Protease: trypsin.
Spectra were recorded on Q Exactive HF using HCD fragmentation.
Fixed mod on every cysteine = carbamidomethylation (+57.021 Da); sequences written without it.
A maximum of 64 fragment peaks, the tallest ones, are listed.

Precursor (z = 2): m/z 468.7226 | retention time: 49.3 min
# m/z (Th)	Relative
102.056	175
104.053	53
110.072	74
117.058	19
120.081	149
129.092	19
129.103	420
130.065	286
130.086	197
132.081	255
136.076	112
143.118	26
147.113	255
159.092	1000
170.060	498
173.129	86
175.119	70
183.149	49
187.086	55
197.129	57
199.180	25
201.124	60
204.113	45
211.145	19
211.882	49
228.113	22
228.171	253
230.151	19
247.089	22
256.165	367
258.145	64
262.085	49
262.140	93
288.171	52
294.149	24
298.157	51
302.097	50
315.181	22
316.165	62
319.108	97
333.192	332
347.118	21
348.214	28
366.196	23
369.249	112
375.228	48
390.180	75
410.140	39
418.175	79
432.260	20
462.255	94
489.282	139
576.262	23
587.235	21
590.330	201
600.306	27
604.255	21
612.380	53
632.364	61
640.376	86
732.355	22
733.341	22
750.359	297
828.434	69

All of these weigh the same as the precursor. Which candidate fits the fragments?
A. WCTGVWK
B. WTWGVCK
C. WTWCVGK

A; WCTGVWK. Matched ions (b and y): 8 for A, 2 for B and 2 for C.

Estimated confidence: very high
Labelled peaks: y1 147.113, y2 333.192, y3 432.260, y4 489.282, y5 590.330, y6 750.359, b2 347.118, b5 604.255, y1-18 129.103, y1-17 130.086, y2-18 315.181, y2-17 316.165, y6-18 732.355, y6-17 733.341, a5 576.262, int. TGV 258.145, int. CTG 319.108, int. CTGV 418.175, W immonium 159.092